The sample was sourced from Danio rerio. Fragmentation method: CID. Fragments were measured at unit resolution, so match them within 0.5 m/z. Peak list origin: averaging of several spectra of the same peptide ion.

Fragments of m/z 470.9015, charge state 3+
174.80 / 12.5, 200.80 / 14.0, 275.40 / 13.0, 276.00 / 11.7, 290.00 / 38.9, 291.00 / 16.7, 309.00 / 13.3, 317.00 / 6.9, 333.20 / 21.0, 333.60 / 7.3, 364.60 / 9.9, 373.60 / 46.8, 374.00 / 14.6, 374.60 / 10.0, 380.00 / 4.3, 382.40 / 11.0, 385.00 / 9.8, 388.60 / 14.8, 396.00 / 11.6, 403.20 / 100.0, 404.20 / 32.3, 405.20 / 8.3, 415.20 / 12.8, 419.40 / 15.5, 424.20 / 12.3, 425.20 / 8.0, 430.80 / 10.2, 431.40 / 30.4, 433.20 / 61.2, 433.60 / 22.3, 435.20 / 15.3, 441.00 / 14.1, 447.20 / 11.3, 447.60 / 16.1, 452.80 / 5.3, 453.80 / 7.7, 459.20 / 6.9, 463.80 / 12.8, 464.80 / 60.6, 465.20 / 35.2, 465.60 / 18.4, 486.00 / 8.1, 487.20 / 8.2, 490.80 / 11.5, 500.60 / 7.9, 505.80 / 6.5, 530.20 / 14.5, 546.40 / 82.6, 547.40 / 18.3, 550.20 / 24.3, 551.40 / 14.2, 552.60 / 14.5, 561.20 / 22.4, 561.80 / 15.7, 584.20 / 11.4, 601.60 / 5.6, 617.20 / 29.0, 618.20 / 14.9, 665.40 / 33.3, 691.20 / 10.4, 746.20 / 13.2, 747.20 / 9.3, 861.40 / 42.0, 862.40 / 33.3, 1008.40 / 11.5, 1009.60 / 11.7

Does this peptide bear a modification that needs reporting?
No, none to report.

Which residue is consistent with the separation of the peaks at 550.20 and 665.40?
The residue matching the gap of 115.20 is aspartate (D), residue mass 115.03.

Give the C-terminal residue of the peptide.
Arginine, R.

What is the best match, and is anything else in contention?
FADLVAEDFIDR [confident]

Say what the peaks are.
290.00 y2; 403.20 y3; 550.20 y4; 665.40 y5; 333.20 y5^2+; 433.20 y7^2+; 447.20 b4; 546.40 b5; 617.20 b6; 746.20 b7; 373.60 b7^2+; 861.40 b8; 431.40 b8^2+; 1008.40 b9; 561.20 b10^2+; 464.80 parent-18^3+; 404.20 y3 isotope; 547.40 b5 isotope; 618.20 b6 isotope

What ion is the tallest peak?
The ion at m/z 403.20 is y3, corresponding to the last 3 residues (IDR), charge 1+.

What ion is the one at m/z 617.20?
The peak at m/z 617.20 is the ion b6, which here means the first 6 residues (FADLVA), charge 1+.

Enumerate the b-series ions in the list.
b4, b5, b6, b7, b8, b9 and b10.